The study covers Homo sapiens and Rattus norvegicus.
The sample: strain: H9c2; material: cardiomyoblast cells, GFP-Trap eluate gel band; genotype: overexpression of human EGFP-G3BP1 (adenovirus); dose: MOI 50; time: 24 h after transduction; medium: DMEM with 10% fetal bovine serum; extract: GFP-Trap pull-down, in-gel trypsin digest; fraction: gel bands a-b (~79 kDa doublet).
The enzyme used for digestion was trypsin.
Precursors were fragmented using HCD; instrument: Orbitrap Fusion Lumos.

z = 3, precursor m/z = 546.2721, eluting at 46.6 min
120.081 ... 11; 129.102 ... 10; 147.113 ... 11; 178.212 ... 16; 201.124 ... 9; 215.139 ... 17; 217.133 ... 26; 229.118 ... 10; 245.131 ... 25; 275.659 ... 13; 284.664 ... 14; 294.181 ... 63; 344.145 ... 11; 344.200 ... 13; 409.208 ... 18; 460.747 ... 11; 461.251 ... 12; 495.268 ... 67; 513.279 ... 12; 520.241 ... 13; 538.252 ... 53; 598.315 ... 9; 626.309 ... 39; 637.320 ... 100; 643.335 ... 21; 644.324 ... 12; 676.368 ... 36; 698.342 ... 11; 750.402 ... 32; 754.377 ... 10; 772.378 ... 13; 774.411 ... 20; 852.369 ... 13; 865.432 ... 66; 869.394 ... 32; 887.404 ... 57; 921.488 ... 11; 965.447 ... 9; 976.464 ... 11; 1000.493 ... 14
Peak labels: 637.32 (y5), 495.27 (b4-H2O), 865.43 (y7), 294.18 (y2), 887.40 (b7), 538.25 (y4), 626.31 (b5-H2O), 869.39 (b7-H2O), 750.40 (y6), 409.21 (y3), 215.14 (a2), 1000.49 (b8), 520.24 (y4-H2O), 772.38 (b6), 644.32 (b5), 513.28 (b4), 120.08 (imm F), 147.11 (y1), 344.15 (internal VED), 976.46 (y8-NH3), 129.10 (y1-H2O), 754.38 (y12++), 229.12 (internal DL), 201.12 (internal DL-CO)
Match: ELRNMQDLVEDFK, probability 99%
Modifications: none
Molecular formula: C70H113N19O24S
Backbone bonds with an ion: 10 of 12
Measured neutral mass: 1635.794 Da
Specificity: one end was not made by the enzyme
Residues whose order the peaks leave open: L2-N4